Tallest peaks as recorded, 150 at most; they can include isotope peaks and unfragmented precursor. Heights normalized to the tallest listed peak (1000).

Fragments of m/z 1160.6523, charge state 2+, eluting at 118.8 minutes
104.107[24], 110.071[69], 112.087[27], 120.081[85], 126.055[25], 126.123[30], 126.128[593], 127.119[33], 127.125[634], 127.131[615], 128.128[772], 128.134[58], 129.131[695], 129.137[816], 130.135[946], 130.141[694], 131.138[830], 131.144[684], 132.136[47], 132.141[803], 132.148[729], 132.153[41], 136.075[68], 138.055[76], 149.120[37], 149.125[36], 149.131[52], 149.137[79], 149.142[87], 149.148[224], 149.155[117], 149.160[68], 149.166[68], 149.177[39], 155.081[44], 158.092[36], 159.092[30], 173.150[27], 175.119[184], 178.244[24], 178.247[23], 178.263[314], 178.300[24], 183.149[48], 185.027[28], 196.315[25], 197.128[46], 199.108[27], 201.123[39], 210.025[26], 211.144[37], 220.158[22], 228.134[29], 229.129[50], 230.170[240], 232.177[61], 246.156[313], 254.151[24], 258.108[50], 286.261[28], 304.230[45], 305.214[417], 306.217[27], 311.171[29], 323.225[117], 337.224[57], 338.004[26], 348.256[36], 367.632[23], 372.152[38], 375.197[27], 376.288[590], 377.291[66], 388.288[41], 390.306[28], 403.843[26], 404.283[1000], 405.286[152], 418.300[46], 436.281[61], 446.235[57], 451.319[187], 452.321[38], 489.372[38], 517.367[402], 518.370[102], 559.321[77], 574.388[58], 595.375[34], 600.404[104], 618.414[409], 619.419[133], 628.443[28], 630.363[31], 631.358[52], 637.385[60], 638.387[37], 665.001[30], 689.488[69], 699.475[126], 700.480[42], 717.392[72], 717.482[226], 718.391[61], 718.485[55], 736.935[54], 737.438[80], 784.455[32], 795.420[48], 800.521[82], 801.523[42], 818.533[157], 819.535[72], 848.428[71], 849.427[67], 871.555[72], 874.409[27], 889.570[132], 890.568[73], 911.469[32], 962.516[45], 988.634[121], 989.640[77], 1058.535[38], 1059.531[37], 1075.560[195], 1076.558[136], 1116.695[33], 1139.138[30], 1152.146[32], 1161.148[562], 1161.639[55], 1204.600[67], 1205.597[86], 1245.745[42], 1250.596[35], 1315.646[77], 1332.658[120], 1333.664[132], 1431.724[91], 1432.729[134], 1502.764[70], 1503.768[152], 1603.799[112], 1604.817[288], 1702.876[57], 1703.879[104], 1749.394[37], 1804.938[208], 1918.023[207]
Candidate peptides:
1. [TMTpro]-VLTVTAVQENLMSALAEAR	confident
Chemical formula: C94[13C]7H175N25[15N]2O32S | Theoretical neutral mass: 2319.2793 Da | Mass error: +4.6 ppm | Share of listed intensity explained: 76% | Observed mass: 2319.290 Da
Fragment matches: 112.087 = imm(R-NH3), 126.123 = reporter, 126.128 = reporter, 127.119 = reporter, 127.125 = reporter, 127.131 = reporter, 128.128 = reporter, 128.134 = reporter, 129.131 = reporter, 129.137 = reporter, 130.135 = reporter, 130.141 = reporter, 131.138 = reporter, 131.144 = reporter, 132.136 = reporter, 132.141 = reporter, 132.148 = reporter, 132.153 = reporter, 158.092 = y1-NH3, 175.119 = y1, 201.123 = internal TV, 228.134 = internal VQ, 229.129 = y2-NH3, 246.156 = y2, 258.108 = internal QE, 305.214 = cleaved tag, 306.217 = cleaved tag isotope, 372.152 = internal QEN, 375.197 = y3, 376.288 = a1, 377.291 = a1 isotope, 404.283 = b1, 405.286 = b1 isotope, 446.235 = y4, 489.372 = a2, 517.367 = b2, 518.370 = b2 isotope, 559.321 = y5, 600.404 = b3-H2O, 618.414 = b3, 619.419 = b3 isotope, 630.363 = y6, 689.488 = a4, 699.475 = b4-H2O, 700.480 = b4-H2O isotope, 717.392 = y7, 717.482 = b4, 718.391 = y7 isotope, 718.485 = b4 isotope, 800.521 = b5-H2O, 801.523 = b5-H2O isotope, 818.533 = b5, 819.535 = b5 isotope, 848.428 = y8, 849.427 = y8 isotope, 871.555 = b6-H2O, 889.570 = b6, 890.568 = b6 isotope, 988.634 = b7, 989.640 = b7 isotope, 1058.535 = y10-NH3, 1059.531 = y10-NH3 isotope, 1075.560 = y10, 1076.558 = y10 isotope, 1116.695 = b8, 1152.146 = prec-NH3++, 1204.600 = y11, 1205.597 = y11 isotope, 1245.745 = b9, 1332.658 = y12, 1333.664 = y12 isotope, 1431.724 = y13, 1432.729 = y13 isotope, 1502.764 = y14, 1603.799 = y15, 1702.876 = y16, 1703.879 = y16 isotope

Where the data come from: The sample material stems from Mus musculus. Sample details: material: heart. The proteins had been digested by trypsin. The mass spectrometer used was Orbitrap Fusion Lumos, with HCD as the fragmentation method.